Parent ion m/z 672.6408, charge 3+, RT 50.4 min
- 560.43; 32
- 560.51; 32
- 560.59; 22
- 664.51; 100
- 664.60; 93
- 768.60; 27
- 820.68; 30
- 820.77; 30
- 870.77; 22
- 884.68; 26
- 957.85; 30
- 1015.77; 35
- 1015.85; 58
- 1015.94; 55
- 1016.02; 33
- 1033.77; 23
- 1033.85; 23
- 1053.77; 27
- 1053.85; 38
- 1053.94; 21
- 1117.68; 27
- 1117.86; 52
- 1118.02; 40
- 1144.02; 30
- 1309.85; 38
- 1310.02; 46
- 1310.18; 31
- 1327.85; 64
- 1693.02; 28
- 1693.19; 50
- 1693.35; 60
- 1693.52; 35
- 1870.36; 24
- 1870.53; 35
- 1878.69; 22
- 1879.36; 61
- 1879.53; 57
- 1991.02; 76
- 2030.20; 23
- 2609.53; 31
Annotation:
y8	1033.77
y14	1693.02
y15 +W	1878.69
b14^2	870.77
Rank 1: HWSSEQEVYDTHQIEK - good
PTMs: none | Formula: C88H126N24O31 | Calculated mass: 2014.9021 Da | Precursor error: -0.7 ppm | Explained intensity: 6% | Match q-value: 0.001 | Precursor neutral mass: 2014.901 Da

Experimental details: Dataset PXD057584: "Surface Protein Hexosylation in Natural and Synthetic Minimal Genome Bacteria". Species listed for the study: Mycoplasmoides genitalium G37 and Mycoplasma mycoides subsp. capri str. GM12. Recorded for this sample: strain: JCVI-Syn3A; material: membrane-enriched cell fraction; genotype: synthetic minimal genome; medium: SP4 medium with 3 mg/mL maltose; time: stationary phase; extract: trypsin/Lys-C digest, C18 cleanup. Protein cleavage by trypsin. For these measurements the instrument was LTQ Orbitrap Velos Pro. Expect fragment mass errors of up to 0.5 m/z.